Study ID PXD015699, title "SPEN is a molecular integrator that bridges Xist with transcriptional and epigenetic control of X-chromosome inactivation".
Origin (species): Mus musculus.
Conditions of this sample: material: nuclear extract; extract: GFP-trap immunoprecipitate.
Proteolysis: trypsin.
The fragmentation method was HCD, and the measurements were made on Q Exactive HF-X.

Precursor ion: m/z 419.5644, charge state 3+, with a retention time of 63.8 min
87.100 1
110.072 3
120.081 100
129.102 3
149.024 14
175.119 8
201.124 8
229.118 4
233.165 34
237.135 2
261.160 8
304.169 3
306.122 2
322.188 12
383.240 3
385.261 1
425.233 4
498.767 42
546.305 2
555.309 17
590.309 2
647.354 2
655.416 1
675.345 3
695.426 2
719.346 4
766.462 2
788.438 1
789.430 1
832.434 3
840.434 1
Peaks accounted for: immonium F = 120.081; y1 = 175.119; a2 = 233.165; b2 = 261.160; y4++ = 304.169; y2 = 322.188; y6++ = 425.233; y7++ = 498.767; y8-H2O++ = 546.305; y8++ = 555.309; y4-NH3 = 590.309; y5-NH3 = 719.346; b6-H2O = 788.438; b6-NH3 = 789.430; y6-NH3 = 832.434
Leading candidate: FLFLEREFR
Probability: 99%
Mods: none; Formula: C61H89N15O14; Theoretical neutral mass: 1255.6713 Da; Error: +0.0 ppm; Share of listed intensity explained: 82%; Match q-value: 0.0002